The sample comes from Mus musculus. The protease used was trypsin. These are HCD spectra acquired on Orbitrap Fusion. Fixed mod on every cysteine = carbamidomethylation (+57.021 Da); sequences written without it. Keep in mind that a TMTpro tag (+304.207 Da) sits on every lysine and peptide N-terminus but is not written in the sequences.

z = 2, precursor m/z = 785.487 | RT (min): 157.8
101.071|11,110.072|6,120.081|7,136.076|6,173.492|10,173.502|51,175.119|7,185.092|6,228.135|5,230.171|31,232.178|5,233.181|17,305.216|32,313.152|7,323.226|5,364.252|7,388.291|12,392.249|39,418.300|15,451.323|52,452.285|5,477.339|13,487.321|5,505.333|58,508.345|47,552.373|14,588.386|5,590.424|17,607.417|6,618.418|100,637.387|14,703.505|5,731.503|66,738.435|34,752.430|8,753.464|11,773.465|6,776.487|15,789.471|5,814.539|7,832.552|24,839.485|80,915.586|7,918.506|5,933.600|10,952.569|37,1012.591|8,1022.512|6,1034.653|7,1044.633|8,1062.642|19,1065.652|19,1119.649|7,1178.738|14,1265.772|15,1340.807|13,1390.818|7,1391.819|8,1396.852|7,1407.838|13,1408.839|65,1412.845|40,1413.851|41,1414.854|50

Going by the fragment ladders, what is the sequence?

Since the precursor at m/z 785.487 has charge 2+, its neutral mass is 1568.959 Da.

y ladder, starting at 19.018 for water plus a proton, read from the C-terminus:
y1 451.323: +432.305 = K(+304.21)
y2 508.345: +57.022 = G
y3 637.387: +129.042 = E
y4 738.435: +101.048 = T
y5 839.485: +101.050 = T
y6 952.569: +113.084 = L/I
y7 1065.652: +113.083 = L/I
y8 1178.738: +113.086 = L/I
End of the y ladder to MH+: 391.23 = S with the terminal +304.21

Reading from the N-terminal end, the b series starts at a proton (1.007):
b1 392.249: +391.242 = S with the terminal +304.21
b2 505.333: +113.084 = L/I
b3 618.418: +113.085 = L/I
b4 731.503: +113.085 = L/I
b5 832.552: +101.049 = T
b6 933.600: +101.048 = T
b7 1062.642: +129.042 = E
Delta (MH+ - H2O - last b): 489.31 = a gap that could be G + K(+304.21)

The peptide assignment is SLLITTEGK, for which the calculated mass is 1568.963 Da. These steps cannot tell L from I.

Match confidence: 99%
Marked peaks:
ion	m/z
y1	451.323
y2	508.345
y3	637.387
y4	738.435
y5	839.485
y6	952.569
y7	1065.652
y8	1178.738
b1	392.249
b2	505.333
b3	618.418
b4	731.503
b5	832.552
b6	933.600
b7	1062.642
b2-H2O	487.321
b5-H2O	814.539
b6-H2O	915.586
b7-H2O	1044.633
a1	364.252
a2	477.339
a3	590.424
a4	703.505
a7	1034.653
precursor-H2O++	776.487
intact tag	305.216